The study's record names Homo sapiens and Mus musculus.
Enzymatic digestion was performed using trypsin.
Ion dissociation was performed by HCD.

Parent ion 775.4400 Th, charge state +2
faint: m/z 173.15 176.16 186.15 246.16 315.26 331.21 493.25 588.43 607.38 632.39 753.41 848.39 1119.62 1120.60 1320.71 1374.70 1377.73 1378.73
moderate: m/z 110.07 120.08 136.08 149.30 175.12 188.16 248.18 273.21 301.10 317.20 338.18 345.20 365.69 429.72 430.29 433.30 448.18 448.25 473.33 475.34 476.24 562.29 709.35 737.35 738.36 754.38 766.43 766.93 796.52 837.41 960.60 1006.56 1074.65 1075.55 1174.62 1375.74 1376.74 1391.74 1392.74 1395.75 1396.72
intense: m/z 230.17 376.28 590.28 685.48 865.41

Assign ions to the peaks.
376.28 (y_1 +K(+229.16)) | 475.34 (y_2 +V) | 588.43 (y_3 +L) | 685.48 (y_4 +P) | 960.60 (y_6 +FQ) | 1074.65 (y_7 +N) | 345.20 (b_1 +(+229.16)-D) | 476.24 (b_2 +M) | 590.28 (b_3 +N) | 737.35 (b_4 +F) | 865.41 (b_5 +Q) | 1075.55 (b_7 +PL) | 1174.62 (b_8 +V) | 796.52 (y_5-NH3) | 848.39 (b_5-NH3) | 317.20 (a_1) | 448.25 (a_2) | 562.29 (a_3) | 709.35 (a_4) | 837.41 (a_5) | 766.43 (prec-H2O++) | 766.93 (prec-NH3++) | 120.08 (Imm-F) | 230.17 (whole tag)

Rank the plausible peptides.
(+229.16)-DMNFQPLVK(+229.16)
Assignment confidence: very likely
Next best: nothing close

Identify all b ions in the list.
b1, b2, b3, b4, b5, b7 and b8.

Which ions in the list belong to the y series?
y1, y2, y3, y4, y6 and y7.

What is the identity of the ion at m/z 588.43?
The signal at m/z 588.43 is annotated y_3: the last 3 residues (LVK), charge 1+.

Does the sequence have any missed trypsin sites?
Zero missed sites.